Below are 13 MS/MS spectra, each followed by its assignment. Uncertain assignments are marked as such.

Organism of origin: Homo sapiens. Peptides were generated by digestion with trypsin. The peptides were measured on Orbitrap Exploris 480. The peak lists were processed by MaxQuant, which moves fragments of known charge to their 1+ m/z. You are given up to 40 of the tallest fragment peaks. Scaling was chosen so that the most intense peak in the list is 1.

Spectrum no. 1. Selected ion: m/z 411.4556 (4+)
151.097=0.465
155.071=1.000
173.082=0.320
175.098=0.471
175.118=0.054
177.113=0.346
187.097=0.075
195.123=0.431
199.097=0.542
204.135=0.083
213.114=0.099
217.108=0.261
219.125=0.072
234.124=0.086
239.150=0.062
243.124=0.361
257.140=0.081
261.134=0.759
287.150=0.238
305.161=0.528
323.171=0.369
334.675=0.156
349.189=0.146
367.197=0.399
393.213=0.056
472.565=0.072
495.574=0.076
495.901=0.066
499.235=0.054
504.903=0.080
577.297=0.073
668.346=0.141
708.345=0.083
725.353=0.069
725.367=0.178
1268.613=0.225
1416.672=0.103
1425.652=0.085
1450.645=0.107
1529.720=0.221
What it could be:
1. INFDK[Carbamidomethyl]YHPGYFGK (long shot)
2. INFDKYH[Carbamidomethyl]PGYFGK (long shot)
Positional isomers that this scan does not fully resolve.
Measured neutral mass: 1641.793 Da
Fragment matches (first sequence):
y(2): 204.135
y(6): 668.346
y(6)++: 334.675
y(9)++: 577.297
y(10): 1268.613
y(11)++: 708.345
y(11)+++: 472.565
y(12): 1529.720

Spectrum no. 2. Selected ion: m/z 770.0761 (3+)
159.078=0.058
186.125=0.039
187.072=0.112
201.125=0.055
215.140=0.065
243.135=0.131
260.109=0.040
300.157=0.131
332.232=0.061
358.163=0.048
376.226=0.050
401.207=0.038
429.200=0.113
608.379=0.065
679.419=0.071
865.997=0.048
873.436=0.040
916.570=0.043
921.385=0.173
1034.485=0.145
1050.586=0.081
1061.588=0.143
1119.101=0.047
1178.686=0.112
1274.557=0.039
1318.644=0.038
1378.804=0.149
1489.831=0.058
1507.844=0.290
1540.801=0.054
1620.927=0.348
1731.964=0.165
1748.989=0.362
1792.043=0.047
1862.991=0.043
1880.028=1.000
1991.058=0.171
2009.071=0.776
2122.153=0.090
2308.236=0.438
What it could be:
1. ADLEMQIESLKEELAYLK[Carbamidomethyl]K (toss-up)
2. ADLEMQIESLKEELAYLKK[Carbamidomethyl] (long shot)
Positional isomers that this scan does not fully resolve.
Measured neutral mass: 2307.206 Da
Fragment matches (first sequence):
y(2): 332.232
y(4): 608.379
y(5): 679.419
y(8): 1050.586
y(9): 1178.686
y(11): 1378.804
y(12): 1507.844
y(13): 1620.927
y(14): 1748.989
y(15): 1880.028
y(16): 2009.071
y(17): 2122.153
y(17)++: 1061.588
y(18)++: 1119.101
b(2): 187.072
b(3): 300.157
b(4): 429.200
y(12)-H2O: 1489.831
y(14)-NH3: 1731.964
y(14)-H2O++: 865.997
y(15)-NH3: 1862.991
y(16)-H2O: 1991.058
a(2): 159.078
a(4): 401.207
prec: 2308.236
internal SL: 201.125
internal LE-CO: 215.140
internal LE: 243.135
internal MQ: 260.109
internal DLE: 358.163

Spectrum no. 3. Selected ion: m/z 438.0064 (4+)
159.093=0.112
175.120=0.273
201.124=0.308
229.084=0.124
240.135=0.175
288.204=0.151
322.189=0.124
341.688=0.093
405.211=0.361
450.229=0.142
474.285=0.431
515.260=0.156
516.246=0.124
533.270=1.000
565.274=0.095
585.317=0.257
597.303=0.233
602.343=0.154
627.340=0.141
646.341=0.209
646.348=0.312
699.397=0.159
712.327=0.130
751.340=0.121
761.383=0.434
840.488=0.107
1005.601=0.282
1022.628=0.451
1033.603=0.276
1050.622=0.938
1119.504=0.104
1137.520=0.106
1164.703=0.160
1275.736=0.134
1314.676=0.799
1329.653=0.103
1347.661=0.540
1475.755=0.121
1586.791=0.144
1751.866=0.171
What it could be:
1. KQK[Carbamidomethyl]QNRPIPQWIR (toss-up)
2. K[Carbamidomethyl]QKQNRPIPQWIR (long shot)
Positional isomers that this scan does not fully resolve.
Measured neutral mass: 1747.996 Da
Fragment matches (first sequence):
y(1): 175.120
y(2): 288.204
y(3): 474.285
y(4): 602.343
y(5): 699.397
b(6): 840.488
b(8): 1050.622
b(10): 1275.736
y(4)-NH3: 585.317
y(5)-NH3++: 341.688
b(2)-NH3: 240.135
b(8)-NH3: 1033.603
a(8): 1022.628
immonium W: 159.093

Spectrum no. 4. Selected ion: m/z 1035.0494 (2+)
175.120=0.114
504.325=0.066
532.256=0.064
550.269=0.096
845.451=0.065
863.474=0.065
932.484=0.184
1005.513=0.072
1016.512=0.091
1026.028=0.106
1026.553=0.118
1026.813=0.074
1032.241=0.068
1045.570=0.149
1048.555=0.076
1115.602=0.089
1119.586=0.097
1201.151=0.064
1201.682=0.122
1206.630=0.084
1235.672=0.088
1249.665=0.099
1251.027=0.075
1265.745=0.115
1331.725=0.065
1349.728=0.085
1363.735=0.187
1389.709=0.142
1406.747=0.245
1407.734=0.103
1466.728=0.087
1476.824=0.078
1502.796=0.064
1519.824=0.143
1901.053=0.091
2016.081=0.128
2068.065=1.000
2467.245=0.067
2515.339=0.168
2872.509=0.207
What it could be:
1. MAVTFIGNSTAIQELFK[Carbamyl]R (long shot)
Measured neutral mass: 2068.084 Da
Fragment matches:
y(1): 175.120
y(6): 863.474
y(10): 1235.672
y(11): 1349.728
y(12): 1406.747
y(13): 1519.824
b(5): 550.269
b(12): 1206.630
y(6)-H2O: 845.451
y(11)-H2O: 1331.725
y(12)-NH3: 1389.709
y(13)-NH3: 1502.796
b(5)-H2O: 532.256
prec-H2O++: 1026.028
prec-NH3++: 1026.553

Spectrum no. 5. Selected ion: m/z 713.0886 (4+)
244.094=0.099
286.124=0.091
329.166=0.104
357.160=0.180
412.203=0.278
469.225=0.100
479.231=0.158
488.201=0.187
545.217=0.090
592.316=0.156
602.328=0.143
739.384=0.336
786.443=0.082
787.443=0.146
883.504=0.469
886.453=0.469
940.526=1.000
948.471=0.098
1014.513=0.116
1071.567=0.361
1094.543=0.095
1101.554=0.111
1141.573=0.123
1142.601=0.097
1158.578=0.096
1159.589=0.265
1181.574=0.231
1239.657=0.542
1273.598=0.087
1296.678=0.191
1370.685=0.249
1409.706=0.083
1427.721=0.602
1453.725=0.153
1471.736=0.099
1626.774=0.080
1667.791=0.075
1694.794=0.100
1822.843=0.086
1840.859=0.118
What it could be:
1. MGPAMGPALGAGIERMGLAM[Carbamidomethyl]GGGGGASFDR (long shot)
2. MGPAMGPALGAGIERMGLAMGGGGGASFD[Carbamidomethyl]R (long shot)
3. MGPAMGPALGAGIERM[Carbamidomethyl]GLAMGGGGGASFDR (long shot)
Positional isomers that this scan does not fully resolve.
Measured neutral mass: 2848.325 Da
Fragment matches (first sequence):
y(25)++: 1181.574
b(3): 286.124
b(4): 357.160
b(5): 488.201
b(6): 545.217
b(15): 1409.706
y(27)-H2O++: 1273.598
a(4): 329.166

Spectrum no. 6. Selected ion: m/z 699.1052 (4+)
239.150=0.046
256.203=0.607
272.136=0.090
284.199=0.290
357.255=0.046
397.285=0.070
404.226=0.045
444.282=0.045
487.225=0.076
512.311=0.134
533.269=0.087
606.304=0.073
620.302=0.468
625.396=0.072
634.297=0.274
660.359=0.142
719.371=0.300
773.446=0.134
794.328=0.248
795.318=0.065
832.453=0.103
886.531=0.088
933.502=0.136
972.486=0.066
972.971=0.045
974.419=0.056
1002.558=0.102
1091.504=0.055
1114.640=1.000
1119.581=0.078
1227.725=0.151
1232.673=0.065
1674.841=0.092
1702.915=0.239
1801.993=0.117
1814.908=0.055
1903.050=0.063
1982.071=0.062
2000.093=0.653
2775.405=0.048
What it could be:
1. RN[Deamidated]QSFC[Carbamidomethyl]PTVNLDKLWTLVSEQTR (very likely)
Error: +0.0 ppm | Intensity explained: 53% | Backbone bonds with an ion: 15 of 22 | Protein: Large ribosomal subunit protein uL15 (RPL27A, P46776) | Measured neutral mass: 2792.392 Da
Fragment matches:
y(3): 404.226
y(4): 533.269
y(5): 620.302
y(6): 719.371
y(7): 832.453
y(8): 933.502
y(9): 1119.581
y(10): 1232.673
y(14): 1702.915
y(15): 1801.993
y(16): 1903.050
y(17): 2000.093
b(2): 272.136
b(4): 487.225
b(5): 634.297
b(6): 794.328
b(9): 1091.504
b(14): 1674.841
y(17)-H2O: 1982.071
b(8)-H2O: 974.419
b(16)-H2O++: 972.486
b(16)-NH3++: 972.971
a(5): 606.304

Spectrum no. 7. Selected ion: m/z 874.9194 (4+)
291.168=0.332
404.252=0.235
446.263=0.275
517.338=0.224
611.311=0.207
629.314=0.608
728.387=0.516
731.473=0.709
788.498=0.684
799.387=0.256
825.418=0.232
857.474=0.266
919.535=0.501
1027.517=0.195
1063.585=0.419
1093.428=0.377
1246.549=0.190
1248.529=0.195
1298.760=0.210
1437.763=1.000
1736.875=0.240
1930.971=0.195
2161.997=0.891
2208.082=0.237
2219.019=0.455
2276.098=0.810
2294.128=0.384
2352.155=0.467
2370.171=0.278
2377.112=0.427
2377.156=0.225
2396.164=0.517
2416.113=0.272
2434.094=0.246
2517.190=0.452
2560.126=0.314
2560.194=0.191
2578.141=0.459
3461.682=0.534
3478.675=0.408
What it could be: not identified
Measured neutral mass: 3495.648 Da

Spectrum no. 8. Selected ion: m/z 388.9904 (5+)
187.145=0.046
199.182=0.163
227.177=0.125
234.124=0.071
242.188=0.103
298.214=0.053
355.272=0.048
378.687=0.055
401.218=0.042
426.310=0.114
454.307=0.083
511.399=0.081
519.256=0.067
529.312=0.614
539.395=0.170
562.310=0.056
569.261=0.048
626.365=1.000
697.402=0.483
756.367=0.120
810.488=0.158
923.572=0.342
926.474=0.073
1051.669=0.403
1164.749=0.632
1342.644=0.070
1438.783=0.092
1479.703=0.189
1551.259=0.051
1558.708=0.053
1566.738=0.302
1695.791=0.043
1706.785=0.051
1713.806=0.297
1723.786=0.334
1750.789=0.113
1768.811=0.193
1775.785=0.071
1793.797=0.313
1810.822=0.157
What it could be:
1. [Carbamidomethyl]-LNFSHGTHEYHAETIK (long shot)
2. LNFSHGTHEYH[Carbamidomethyl]AETIK (long shot)
3. LNFSHGTH[Carbamidomethyl]EYHAETIK (long shot)
Positional isomers that this scan does not fully resolve.
Measured neutral mass: 1939.916 Da
Fragment matches (first sequence):
b(4): 519.256
y(2)-H2O: 242.188

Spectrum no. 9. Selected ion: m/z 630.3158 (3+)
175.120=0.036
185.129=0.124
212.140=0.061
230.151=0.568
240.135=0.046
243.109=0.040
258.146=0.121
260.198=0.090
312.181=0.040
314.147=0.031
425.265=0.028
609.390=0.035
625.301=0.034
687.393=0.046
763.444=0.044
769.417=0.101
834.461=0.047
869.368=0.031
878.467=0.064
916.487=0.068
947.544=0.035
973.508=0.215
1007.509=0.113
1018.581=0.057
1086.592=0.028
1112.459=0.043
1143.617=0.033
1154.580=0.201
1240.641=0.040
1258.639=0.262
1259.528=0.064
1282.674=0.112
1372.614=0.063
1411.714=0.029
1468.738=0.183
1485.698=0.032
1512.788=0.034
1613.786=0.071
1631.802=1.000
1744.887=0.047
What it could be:
1. [Carbamidomethyl]-SIYGEKFEDENFILK (very likely)
Error: +0.1 ppm | Intensity explained: 62% | Backbone bonds with an ion: 10 of 14 | Protein: Peptidyl-prolyl cis-trans isomerase A (PPIA, P62937) | Measured neutral mass: 1887.926 Da
Fragment matches:
y(2): 260.198
y(6): 763.444
y(7): 878.467
y(8): 1007.509
y(9): 1154.580
y(10): 1282.674
y(11): 1411.714
y(12): 1468.738
y(13): 1631.802
y(14): 1744.887
b(2): 258.146
y(13)-H2O: 1613.786
b(2)-H2O: 240.135
a(2): 230.151

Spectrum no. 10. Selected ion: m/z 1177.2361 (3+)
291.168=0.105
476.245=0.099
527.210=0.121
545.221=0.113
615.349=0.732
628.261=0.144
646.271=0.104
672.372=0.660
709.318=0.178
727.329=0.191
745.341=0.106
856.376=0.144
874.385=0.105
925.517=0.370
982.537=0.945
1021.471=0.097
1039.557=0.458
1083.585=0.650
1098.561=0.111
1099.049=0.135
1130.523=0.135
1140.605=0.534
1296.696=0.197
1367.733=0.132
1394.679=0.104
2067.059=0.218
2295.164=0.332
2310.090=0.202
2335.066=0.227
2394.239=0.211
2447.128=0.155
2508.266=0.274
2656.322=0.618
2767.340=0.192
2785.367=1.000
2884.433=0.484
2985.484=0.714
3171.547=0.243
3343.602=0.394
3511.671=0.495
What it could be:
1. SVGDGETVEFDVVEGEK[Carbamidomethyl]GAEAANVTGPGGVPVQGSK (long shot)
2. SVGDGETVEFDVVEGE[Carbamidomethyl]KGAEAANVTGPGGVPVQGSK (long shot)
3. SVGDGETVEFDVVEGEKGAE[Carbamidomethyl]AANVTGPGGVPVQGSK (long shot)
Positional isomers that this scan does not fully resolve.
Measured neutral mass: 3528.686 Da
Fragment matches (first sequence):
y(3): 291.168
y(6): 615.349
y(10): 925.517
y(11): 982.537
y(12): 1083.585
y(14): 1296.696
y(15): 1367.733
y(22): 2067.059
y(23)++: 1098.561
y(24): 2295.164
y(25): 2394.239
y(27): 2656.322
y(28): 2785.367
y(29): 2884.433
y(30): 2985.484
y(32): 3171.547
y(34): 3343.602
b(6): 545.221
b(7): 646.271
b(8): 745.341
b(9): 874.385
b(24): 2447.128
y(28)-H2O: 2767.340
b(6)-H2O: 527.210
b(7)-H2O: 628.261
b(8)-H2O: 727.329
b(9)-H2O: 856.376

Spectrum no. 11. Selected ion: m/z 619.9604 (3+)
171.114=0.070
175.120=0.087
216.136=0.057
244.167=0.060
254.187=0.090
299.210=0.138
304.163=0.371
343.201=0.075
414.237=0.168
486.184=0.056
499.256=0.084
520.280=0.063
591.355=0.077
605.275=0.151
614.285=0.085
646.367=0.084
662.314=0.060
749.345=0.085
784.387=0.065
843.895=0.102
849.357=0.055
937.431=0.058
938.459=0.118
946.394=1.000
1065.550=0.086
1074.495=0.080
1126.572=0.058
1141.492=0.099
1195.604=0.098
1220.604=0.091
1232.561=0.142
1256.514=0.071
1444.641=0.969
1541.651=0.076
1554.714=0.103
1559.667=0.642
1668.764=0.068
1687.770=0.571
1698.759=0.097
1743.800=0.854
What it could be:
1. [Carbamidomethyl]-IKDPDASKPEDWDER (likely)
2. IK[Carbamidomethyl]DPDASKPEDWDER (long shot)
Positional isomers that this scan does not fully resolve.
Protein: Calreticulin (CALR, P27797) | Measured neutral mass: 1856.859 Da
Fragment matches (first sequence):
y(1): 175.120
y(2): 304.163
y(4): 605.275
y(7): 946.394
y(8): 1074.495
y(10): 1232.561
y(12): 1444.641
y(13): 1559.667
y(14): 1687.770
b(1): 171.114
b(2): 299.210
b(3): 414.237
b(7): 784.387
b(13): 1554.714
y(13)-H2O: 1541.651
prec-NH3+++: 614.285
internal SK: 216.136
internal PDASK: 499.256

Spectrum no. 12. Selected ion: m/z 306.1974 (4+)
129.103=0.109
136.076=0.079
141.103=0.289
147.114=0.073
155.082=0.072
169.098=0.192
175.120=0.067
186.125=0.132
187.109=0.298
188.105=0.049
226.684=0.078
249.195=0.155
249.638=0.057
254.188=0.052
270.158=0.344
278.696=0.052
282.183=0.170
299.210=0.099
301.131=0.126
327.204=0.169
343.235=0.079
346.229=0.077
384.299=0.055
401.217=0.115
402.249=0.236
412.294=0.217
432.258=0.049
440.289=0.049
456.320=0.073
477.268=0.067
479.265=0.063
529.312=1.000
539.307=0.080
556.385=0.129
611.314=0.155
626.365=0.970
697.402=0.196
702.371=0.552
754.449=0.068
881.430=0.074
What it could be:
1. [Carbamidomethyl]-IKIIAPPERK (toss-up)
2. IK[Carbamidomethyl]IIAPPERK (long shot)
Positional isomers that this scan does not fully resolve.
Measured neutral mass: 1220.760 Da
Fragment matches (first sequence):
y(1): 147.114
y(3): 432.258
y(4): 529.312
y(5): 626.365
y(6): 697.402
b(2): 299.210
b(3): 412.294
y(1)-H2O: 129.103
b(2)-NH3: 282.183
b(2)-H2O++: 141.103
b(4)-H2O++: 254.188
a(3): 384.299
internal AP: 169.098

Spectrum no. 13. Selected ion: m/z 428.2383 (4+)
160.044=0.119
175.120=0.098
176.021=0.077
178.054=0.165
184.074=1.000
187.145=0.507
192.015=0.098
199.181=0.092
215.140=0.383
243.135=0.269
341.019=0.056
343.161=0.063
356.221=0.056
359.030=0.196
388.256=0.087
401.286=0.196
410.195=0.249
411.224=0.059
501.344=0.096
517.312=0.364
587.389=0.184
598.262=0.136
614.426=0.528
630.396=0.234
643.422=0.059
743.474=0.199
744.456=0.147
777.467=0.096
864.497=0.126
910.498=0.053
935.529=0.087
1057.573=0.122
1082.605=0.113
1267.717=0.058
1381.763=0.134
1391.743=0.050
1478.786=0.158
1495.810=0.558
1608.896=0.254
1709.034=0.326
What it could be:
1. TLNNK[Carbamidomethyl]FASFIDKVR (very likely)
Error: -1.1 ppm | Intensity explained: 40% | Backbone bonds with an ion: 11 of 13 | Measured neutral mass: 1708.924 Da
Fragment matches:
y(1): 175.120
y(4): 517.312
y(5): 630.396
y(6): 777.467
y(7): 864.497
y(8): 935.529
y(9): 1082.605
y(10): 1267.717
y(11): 1381.763
y(12): 1495.810
y(13): 1608.896
b(2): 215.140
y(12)-NH3: 1478.786
a(2): 187.145